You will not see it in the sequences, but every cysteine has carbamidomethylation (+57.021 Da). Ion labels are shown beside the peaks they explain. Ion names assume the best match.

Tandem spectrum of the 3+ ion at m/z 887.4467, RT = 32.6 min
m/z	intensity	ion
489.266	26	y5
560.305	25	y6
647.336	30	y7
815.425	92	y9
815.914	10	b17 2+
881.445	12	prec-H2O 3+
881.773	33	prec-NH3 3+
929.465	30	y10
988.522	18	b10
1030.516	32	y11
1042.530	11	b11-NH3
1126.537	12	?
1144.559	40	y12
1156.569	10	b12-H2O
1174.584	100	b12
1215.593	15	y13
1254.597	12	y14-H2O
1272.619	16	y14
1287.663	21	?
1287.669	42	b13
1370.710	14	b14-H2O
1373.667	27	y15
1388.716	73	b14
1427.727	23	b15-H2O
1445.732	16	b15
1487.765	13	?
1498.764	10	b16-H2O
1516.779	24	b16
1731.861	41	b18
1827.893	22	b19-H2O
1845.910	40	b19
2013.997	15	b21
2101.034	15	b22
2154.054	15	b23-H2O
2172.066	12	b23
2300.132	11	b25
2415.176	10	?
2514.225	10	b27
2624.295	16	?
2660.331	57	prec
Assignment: TGFRPTVGATADITGANTNPASAGADVK (prob. 99%)
Modified residues: none; Precursor error: -0.7 ppm; Matched intensity: 93%; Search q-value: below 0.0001; Source protein: Type I secretion outer membrane protein rsaFb (rsaFb, A0A0H3C7S5); Protein's organism: Caulobacter vibrioides; Precursor neutral mass: 2659.318 Da; Order taken from the database: T1-T10, A11-D12, P20-A21, G24-A25, D26-V27

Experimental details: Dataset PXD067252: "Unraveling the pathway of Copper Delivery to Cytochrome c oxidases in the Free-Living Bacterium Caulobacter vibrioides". Sample origin: Caulobacter vibrioides NA1000. Sample details: strain: NA1000; material: whole cells. Digestion was done with trypsin. Source instrument: timsTOF Pro.